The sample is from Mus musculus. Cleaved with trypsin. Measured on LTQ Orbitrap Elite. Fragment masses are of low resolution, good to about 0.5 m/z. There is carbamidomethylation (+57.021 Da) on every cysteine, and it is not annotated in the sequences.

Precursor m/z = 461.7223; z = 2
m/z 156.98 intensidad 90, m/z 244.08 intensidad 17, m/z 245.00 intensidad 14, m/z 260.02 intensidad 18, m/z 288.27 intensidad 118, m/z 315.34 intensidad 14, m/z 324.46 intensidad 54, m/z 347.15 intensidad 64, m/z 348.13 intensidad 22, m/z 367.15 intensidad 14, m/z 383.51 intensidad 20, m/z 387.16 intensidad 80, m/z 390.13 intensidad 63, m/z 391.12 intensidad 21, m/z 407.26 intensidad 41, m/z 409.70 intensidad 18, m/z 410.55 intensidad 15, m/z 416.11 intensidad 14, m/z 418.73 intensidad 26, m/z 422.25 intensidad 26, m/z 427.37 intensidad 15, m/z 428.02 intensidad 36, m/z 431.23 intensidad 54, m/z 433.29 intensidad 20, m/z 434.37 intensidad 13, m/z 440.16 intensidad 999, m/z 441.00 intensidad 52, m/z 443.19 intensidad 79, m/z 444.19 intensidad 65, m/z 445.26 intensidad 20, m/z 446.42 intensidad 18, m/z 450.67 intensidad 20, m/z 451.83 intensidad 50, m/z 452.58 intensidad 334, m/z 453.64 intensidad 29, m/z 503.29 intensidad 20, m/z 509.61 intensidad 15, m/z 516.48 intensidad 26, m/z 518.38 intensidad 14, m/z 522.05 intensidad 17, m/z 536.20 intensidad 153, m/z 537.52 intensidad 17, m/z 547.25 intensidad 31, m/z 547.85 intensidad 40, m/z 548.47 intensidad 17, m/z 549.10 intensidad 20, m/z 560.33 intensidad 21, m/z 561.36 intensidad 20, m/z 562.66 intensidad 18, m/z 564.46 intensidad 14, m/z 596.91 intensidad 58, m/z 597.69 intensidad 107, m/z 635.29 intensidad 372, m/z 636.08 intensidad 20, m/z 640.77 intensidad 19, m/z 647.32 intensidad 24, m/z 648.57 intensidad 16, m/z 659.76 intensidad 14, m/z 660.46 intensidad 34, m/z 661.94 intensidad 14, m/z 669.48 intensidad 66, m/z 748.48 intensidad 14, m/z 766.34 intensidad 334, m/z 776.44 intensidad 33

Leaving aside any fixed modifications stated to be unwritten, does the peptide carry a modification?
Yes, it carries carbamylation on the N-terminus.

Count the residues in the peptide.
It has 7 residues.

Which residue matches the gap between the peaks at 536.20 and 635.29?
Spacing 99.09 -> valine (V), residue mass 99.07.

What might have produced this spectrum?
[Carbamyl]-LMVEMEK, 85%

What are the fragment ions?
407.26: y3, 536.20: y4, 635.29: y5, 766.34: y6, 156.98: b1, 288.27: b2, 387.16: b3, 647.32: b5, 776.44: b6, 390.13: y3-NH3, 452.58: parent-H2O^2+, 391.12: y3-NH3 iso1

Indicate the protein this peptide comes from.
Creatine kinase M-type (Ckm, P07310), residues 359 to 365.

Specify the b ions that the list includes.
b1, b2, b3, b5 and b6.

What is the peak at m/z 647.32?
That's b5 at m/z 647.32, in other words the first 5 residues (LMVEM), charge 1+.